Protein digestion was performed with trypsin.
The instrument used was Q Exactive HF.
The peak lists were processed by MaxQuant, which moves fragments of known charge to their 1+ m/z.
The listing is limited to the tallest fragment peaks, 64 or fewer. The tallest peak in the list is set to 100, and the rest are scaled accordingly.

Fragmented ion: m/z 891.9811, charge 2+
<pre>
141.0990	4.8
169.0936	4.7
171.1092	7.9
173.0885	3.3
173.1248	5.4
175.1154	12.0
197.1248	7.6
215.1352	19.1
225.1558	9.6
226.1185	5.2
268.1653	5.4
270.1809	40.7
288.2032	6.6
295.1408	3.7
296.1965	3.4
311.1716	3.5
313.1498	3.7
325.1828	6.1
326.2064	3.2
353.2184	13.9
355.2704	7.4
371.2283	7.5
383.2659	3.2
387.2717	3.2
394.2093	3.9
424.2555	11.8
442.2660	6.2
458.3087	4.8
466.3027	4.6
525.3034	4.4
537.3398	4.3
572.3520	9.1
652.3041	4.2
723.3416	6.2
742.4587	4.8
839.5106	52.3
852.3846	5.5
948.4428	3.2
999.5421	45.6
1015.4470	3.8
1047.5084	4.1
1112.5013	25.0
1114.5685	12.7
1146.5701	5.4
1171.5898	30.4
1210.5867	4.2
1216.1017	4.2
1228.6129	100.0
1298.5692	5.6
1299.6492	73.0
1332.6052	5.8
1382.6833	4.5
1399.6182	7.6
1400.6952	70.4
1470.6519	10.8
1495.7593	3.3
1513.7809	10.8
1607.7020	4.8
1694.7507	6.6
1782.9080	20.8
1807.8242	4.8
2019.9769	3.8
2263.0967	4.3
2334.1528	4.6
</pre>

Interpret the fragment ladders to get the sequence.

The precursor sits at m/z 891.9811 with charge 2+, so the neutral mass is 1781.948 Da.

In the y series, reading runs from the C-terminus and begins at water plus a proton (19.018):
y2 288.2032: +269.1854 = tentatively L/I + R, order unknown
y3 387.2717: +99.0685 = V
y4 458.3087: +71.0370 = A
y5 572.3520: +114.0433 = N
y7 742.4587: +170.1067 = tentatively A + V, or G + L/I, order unknown
y8 839.5106: +97.0519 = P
y9 999.5421: +160.0315 = C(+57.02)
y10 1114.5685: +115.0264 = D
y11 1171.5898: +57.0213 = G
y12 1228.6129: +57.0231 = G
y13 1299.6492: +71.0363 = A
y14 1400.6952: +101.0460 = T
y15 1513.7809: +113.0857 = L/I
End of the y ladder to MH+: 269.17 = tentatively L/I + R, order unknown

b ions read from the N-terminal end; the starting point is a proton (1.007):
b? 270.1809: +269.1736 = tentatively L/I + R, order unknown
b? 383.2659: +113.0850 = L/I
b? 1495.7593: +1112.4934 = a gap of unknown composition
Step from the last b ion to MH+ less water: 269.19 = tentatively L/I + R, order unknown

From these steps alone: [269.1736 Da]LTAGGDC[+57.0215]P[170.1067 Da]NAV[269.1854 Da]. Mass does not tell L from I, so L stands for either.

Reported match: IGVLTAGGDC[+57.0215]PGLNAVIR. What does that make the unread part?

269.1736 = IGV (calculated 269.174)
170.1067 = GL (calculated 170.106)
269.1854 = IR (calculated 269.185)
The peptide's calculated mass is 1781.946 Da.

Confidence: 0.99
Fragment matches: 1228.6129 (y12), 1299.6492 (y13), 1400.6952 (y14), 839.5106 (y8), 999.5421 (y9), 270.1809 (b3), 1171.5898 (y11), 1114.5685 (y10), 1513.7809 (y15), 572.3520 (y5), 371.2283 (internal-GVLT), 355.2704 (a4), 288.2032 (y2), 268.1653 (internal-PGL), 458.3087 (y4), 742.4587 (y7), 466.3027 (b5-H2O), 1382.6833 (y14-H2O), 537.3398 (b6-H2O), 1495.7593 (b16), 383.2659 (b4), 387.2717 (y3)